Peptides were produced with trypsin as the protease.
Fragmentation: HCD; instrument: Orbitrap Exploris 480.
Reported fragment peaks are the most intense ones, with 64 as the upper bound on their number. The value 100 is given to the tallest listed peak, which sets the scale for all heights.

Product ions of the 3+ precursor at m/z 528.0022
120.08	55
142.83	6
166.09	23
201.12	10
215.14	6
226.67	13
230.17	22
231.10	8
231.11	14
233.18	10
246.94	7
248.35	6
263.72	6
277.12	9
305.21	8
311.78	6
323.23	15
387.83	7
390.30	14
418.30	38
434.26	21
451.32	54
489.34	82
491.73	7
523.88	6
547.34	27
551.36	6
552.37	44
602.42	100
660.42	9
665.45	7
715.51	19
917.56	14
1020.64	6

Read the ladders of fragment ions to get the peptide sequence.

The precursor at m/z 528.0022 with charge 3+ has a neutral mass of 1580.985 Da.

y series (read from the C-terminus; start 19.018, water plus a proton):
y1 451.32: +432.30 = K(+304.21)
y2 552.37: +101.05 = T
y3 665.45: +113.08 = L/I
Step from the last y ion to MH+: 916.54 = a gap (residues unknown)

The b series is read from the N-terminus and starts from a proton (1.007):
b1 418.30: +417.29 = L/I with the terminal +304.21
b2 489.34: +71.04 = A
b3 602.42: +113.08 = L/I
b4 715.51: +113.09 = L/I
b6 917.56: +202.05 = a gap that may be D + S (this step gives no order)
From: last b ion; to: whole peptide (MH+ - H2O); difference: 646.42 = a gap (residues unknown)

Result: (+304.21)-LALL{202.05}LTK(+304.21), incomplete where a mass is shown. L is written for L/I.

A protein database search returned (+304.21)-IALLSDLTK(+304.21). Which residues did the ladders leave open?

SD accounts for the 202.05 gap (calc. 202.059).
Whole peptide: calculated 1581.000 Da, measured 1580.985.

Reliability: confident, 99%
Annotated peaks: 451.32 y1, 552.37 y2, 665.45 y3, 434.26 y5 2+, 547.34 y7 2+, 418.30 b1, 489.34 b2, 602.42 b3, 715.51 b4, 917.56 b6, 390.30 a1, 201.12 internal-LS, 215.14 internal-LT, 305.21 cleaved tag